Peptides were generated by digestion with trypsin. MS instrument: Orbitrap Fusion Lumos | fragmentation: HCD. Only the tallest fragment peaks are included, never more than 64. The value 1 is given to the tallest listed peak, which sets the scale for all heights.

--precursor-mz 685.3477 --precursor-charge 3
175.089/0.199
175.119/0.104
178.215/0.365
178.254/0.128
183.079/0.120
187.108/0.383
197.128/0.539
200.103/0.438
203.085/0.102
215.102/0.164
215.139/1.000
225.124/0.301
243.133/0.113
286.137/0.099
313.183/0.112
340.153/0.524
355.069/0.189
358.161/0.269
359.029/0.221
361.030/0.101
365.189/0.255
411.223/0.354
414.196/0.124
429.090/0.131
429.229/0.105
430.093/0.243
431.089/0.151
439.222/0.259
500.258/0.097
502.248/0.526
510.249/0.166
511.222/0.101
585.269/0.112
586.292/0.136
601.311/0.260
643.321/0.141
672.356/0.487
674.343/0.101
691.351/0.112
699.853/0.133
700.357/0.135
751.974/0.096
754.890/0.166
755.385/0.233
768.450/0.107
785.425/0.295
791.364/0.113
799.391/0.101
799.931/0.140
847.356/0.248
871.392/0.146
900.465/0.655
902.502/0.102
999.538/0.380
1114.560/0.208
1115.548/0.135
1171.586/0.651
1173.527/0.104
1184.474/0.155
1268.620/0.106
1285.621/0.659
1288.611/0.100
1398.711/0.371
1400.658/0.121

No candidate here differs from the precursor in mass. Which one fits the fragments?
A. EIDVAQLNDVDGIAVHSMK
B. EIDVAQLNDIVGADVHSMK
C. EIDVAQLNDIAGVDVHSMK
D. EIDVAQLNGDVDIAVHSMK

Chosen: D (EIDVAQLNGDVDIAVHSMK). Count the b and y ions that match: 14 for A, 12 for B, 12 for C and 17 for D.

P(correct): 0.99
Labelled peaks:
a2: 215.139
y12: 1285.621
y8: 900.465
y11: 1171.586
y4: 502.248
b3-H2O: 340.153
y6: 672.356
int. AQ: 200.103
int. DV-CO: 187.108
y9: 999.538
y13: 1398.711
b2-H2O: 225.124
y7: 785.425
b3: 358.161
y5: 601.311
b4-H2O: 439.222
y3: 365.189
y14-NH3++: 755.385
y10: 1114.560
b5-H2O: 510.249
y14-H2O++: 754.890
int. DV: 215.102
y12++: 643.321
y11++: 586.292
y13++ M+1: 700.357
y13++: 699.853
int. DVAQ: 414.196
b2: 243.133
y13-NH3++: 691.351
y15++: 799.391